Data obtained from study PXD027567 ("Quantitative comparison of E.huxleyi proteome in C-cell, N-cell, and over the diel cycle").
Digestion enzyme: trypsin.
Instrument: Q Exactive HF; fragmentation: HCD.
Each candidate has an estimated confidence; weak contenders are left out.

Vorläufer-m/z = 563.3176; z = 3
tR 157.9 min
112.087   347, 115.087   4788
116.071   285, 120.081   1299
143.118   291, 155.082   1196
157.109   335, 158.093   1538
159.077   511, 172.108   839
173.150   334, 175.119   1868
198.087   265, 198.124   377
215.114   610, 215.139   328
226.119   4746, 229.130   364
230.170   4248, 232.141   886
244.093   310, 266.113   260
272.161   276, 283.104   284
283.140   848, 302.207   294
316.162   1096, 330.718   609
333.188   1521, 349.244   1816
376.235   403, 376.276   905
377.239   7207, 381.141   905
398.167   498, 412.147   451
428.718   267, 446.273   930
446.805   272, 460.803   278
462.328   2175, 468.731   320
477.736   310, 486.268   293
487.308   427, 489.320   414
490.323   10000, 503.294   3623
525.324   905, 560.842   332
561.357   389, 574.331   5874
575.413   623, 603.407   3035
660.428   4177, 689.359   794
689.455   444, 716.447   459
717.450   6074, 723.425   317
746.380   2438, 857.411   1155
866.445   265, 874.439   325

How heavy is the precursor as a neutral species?
1686.931 Da [(m/z − 1.00728) × 3].

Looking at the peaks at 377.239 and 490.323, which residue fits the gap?
The gap comes to 113.084. The residue that fits is leucine or isoleucine (L/I), residue mass 113.084.

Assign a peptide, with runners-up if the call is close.
- [TMT6plex]-FIIGGPQGDAGLTGR | near certain

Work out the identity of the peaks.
{"y1": 175.119, "y2": 232.141, "y3": 333.188, "y4": 446.273, "y5": 503.294, "y6": 574.331, "y7": 689.359, "y8": 746.380, "y9": 874.439, "b1": 377.239, "b2": 490.323, "b3": 603.407, "b4": 660.428, "b5": 717.450, "y1-H2O": 157.109, "y1-NH3": 158.093, "y2-NH3": 215.114, "y3-NH3": 316.162, "y5-NH3": 486.268, "y9-NH3": 857.411, "y9-H2O(2+)": 428.718, "y10-NH3(2+)": 477.736, "a1": 349.244, "a2": 462.328, "a3": 575.413, "a5": 689.455, "int GP": 155.082, "int TG": 159.077, "int PQ-CO": 198.124, "int LT": 215.139, "int PQ": 226.119, "int GDA": 244.093, "int GLT": 272.161, "int GPQ": 283.140, "int PQGD": 398.167, "imm R-NH3": 112.087, "imm F": 120.081, "tag ion": 230.170}

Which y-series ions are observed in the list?
y1, y2, y3, y4, y5, y6, y7, y8 and y9.

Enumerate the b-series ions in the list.
b1, b2, b3, b4 and b5.